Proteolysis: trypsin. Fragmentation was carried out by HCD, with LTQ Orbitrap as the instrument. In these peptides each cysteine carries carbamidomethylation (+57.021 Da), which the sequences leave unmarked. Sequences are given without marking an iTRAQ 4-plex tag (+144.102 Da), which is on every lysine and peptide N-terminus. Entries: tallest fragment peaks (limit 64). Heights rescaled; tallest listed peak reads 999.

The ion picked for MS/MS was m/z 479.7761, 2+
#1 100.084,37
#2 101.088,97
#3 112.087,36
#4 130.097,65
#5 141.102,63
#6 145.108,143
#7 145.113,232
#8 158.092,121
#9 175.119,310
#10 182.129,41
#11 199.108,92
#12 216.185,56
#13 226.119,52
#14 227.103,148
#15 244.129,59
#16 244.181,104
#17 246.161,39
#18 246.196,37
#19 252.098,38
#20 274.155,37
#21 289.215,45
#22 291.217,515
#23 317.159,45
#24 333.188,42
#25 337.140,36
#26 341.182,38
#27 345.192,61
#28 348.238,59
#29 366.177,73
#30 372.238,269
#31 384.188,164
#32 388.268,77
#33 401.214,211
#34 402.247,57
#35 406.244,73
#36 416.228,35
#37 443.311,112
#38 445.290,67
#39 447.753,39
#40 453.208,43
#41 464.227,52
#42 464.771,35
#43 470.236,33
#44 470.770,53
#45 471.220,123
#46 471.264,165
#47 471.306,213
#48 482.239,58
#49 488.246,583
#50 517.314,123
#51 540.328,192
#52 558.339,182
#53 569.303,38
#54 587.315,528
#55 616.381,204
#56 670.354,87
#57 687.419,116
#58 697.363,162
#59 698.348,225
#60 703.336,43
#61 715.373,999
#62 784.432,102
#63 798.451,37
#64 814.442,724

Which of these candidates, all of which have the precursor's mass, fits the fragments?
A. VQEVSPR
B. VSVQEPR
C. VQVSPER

VQVSPER, choice C. How many b and y ions does each candidate match? 6 for A, 6 for B and 10 for C.

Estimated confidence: 0.99
Fragment assignments: 175.119 -> y1+ | 401.214 -> y3+ | 488.246 -> y4+ | 587.315 -> y5+ | 715.373 -> y6+ | 244.181 -> b1+ | 372.238 -> b2+ | 471.306 -> b3+ | 558.339 -> b4+ | 784.432 -> b6+ | 158.092 -> y1-NH3+ | 384.188 -> y3-NH3+ | 470.236 -> y4-H2O+ | 471.220 -> y4-NH3+ | 569.303 -> y5-H2O+ | 697.363 -> y6-H2O+ | 698.348 -> y6-NH3+ | 540.328 -> b4-H2O+ | 216.185 -> a1+ | 443.311 -> a3+ | 470.770 -> precursor-H2O++ | 471.264 -> precursor-NH3++ | 199.108 -> internal PE-CO | 227.103 -> internal PE | 112.087 -> imm R-NH3 | 145.108 -> cleaved tag